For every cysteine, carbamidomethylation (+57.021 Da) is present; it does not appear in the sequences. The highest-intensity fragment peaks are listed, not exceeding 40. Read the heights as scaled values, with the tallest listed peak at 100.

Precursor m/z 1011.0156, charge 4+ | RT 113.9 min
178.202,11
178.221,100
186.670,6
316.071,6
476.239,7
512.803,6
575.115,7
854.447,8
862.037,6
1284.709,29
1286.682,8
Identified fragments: 476.239 [y4]; 1284.709 [y12]
Best match: IQSLGDSK[GG]TIPGDTAWLLYDTYGFPVDLTGLIAEEK - 60%; else anything else - 40%

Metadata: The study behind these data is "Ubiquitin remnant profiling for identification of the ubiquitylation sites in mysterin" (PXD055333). Organism of origin: Homo sapiens. Experimental condition: strain: HEK293T; material: cells; genotype: mysterin RING finger and RZ finger mutant (H4014N/H4509A) overexpression; extract: K-ε-GG ubiquitin remnant peptide enrichment. The enzyme used for digestion was trypsin. Mass spectrometer Orbitrap Fusion Lumos, fragmentation HCD.